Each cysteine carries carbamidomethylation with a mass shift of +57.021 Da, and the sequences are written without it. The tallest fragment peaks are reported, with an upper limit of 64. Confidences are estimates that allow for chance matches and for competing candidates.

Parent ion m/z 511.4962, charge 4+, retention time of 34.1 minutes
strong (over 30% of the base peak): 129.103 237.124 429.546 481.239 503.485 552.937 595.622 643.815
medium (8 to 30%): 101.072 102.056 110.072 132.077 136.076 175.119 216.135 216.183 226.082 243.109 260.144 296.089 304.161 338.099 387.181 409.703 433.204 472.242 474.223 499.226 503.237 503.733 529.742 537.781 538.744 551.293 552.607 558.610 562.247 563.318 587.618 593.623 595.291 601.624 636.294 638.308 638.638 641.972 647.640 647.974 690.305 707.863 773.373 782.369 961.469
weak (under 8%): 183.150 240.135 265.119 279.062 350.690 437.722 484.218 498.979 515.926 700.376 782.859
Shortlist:
* TYSKEDSGTISSSHSTLSR, probability 0.99
Modifications: none
Calculated mass: 2041.9552 Da
Matched intensity: 24%
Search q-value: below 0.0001
Residues the ladder does not order: S3-K4, E5-T9, S15-S18
Peaks accounted for: E immonium = 102.06, H immonium = 110.07, Y immonium = 136.08, y1 = 175.12, a2 = 237.12, b2 = 265.12, y6 2+ = 350.69, y8 2+ = 437.72, y9 2+ = 481.24, y10 2+ = 537.78, y5 = 563.32, y17 3+ = 593.62, y18 3+ = 647.97, y6 = 700.38, y15 2+ = 782.37, y9 = 961.47

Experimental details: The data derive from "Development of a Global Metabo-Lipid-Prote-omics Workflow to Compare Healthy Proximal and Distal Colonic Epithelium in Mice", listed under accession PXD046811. Species: Mus musculus. Conditions of this sample: genotype: wild type; health: healthy. The peptides result from digestion with trypsin. MS instrument: Q Exactive HF-X | fragmentation: HCD.